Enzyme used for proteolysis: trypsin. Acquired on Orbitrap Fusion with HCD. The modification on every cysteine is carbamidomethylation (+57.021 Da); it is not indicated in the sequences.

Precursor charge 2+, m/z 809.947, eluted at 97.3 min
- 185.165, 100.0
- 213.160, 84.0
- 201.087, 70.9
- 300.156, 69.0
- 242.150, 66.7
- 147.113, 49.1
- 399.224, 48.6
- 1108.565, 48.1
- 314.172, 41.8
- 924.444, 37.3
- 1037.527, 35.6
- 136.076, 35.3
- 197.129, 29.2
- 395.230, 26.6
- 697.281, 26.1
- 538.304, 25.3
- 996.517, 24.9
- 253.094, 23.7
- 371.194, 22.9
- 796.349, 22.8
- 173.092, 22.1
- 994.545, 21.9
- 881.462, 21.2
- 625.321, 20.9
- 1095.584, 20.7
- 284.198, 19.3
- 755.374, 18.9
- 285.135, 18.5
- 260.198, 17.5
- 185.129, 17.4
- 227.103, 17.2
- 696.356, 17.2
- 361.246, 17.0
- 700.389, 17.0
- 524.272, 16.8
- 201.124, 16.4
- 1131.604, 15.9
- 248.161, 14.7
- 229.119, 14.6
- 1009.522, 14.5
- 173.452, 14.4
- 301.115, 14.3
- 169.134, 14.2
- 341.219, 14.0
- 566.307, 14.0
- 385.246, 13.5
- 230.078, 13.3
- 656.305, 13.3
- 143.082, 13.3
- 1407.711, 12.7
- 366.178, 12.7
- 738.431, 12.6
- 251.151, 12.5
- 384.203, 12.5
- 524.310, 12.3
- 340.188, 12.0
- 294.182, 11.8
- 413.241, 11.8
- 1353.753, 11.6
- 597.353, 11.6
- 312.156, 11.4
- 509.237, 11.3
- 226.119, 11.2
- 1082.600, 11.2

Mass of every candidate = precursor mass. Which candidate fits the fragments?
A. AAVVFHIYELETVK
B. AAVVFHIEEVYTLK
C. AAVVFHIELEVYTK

AAVVFHIEEVYTLK, option B.

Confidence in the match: 99%
Marked peaks: imm. Y = 136.076 | b2 = 143.082 | y1 = 147.113 | b3 = 242.150 | y2 = 260.198 | b4 = 341.219 | y3 = 361.246 | int VFH = 384.203 | int HIEE = 509.237 | y4 = 524.310 | y9++ = 566.307 | b7 = 738.431 | y7 = 881.462 | y8 = 994.545 | b9 = 996.517 | b10 = 1095.584 | y9 = 1131.604
Probably co-isolated: AEIVPVDSEHSALFQSLQGFKK/3 at m/z 810.76, with b2 = 201.087 | b3 = 314.172 | b4 = 413.241 | y9 = 1082.600 | y12 = 1353.753